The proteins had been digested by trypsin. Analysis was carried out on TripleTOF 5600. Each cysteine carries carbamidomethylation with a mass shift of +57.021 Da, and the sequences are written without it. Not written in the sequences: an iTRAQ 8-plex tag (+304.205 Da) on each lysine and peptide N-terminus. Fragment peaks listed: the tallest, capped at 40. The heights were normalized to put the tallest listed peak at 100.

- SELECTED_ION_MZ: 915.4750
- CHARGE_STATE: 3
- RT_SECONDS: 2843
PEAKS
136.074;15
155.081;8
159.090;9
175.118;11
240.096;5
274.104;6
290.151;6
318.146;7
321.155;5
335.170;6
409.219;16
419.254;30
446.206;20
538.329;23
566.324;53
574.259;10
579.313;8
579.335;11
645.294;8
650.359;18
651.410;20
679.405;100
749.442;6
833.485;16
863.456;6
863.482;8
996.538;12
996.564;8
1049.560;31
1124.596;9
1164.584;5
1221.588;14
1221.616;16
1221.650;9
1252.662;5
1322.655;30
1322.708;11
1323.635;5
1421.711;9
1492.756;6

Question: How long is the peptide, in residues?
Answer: The peptide is 22 residues long.

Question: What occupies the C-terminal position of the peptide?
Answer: The residue is arginine (R).

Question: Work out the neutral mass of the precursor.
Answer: 2743.403 Da, found by subtracting 1.00728 from the m/z and multiplying the difference by 3.

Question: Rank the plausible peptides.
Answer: {"NFLPGYQQAVTGDWNVAGIAYR": "99%"}

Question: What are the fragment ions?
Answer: imm(Y) at 136.074; internal-PG at 155.081; imm(W) at 159.090; y1 at 175.118; internal-TGD at 274.104; internal-PGY at 318.146; y2-NH3 at 321.155; y3 at 409.219; b1 at 419.254; internal-PGYQ at 446.206; a2 at 538.329; b2 at 566.324; internal-PGYQQ at 574.259; y5 at 579.335; y6 at 650.359; a3 at 651.410; b3 at 679.405; y7 at 749.442; b5 at 833.485; y8 at 863.482; b6 at 996.538; y9 at 1049.560; b7 at 1124.596; y10 at 1164.584; y11 at 1221.588; b8 at 1252.662; y12 at 1322.655; y13 at 1421.711; y14 at 1492.756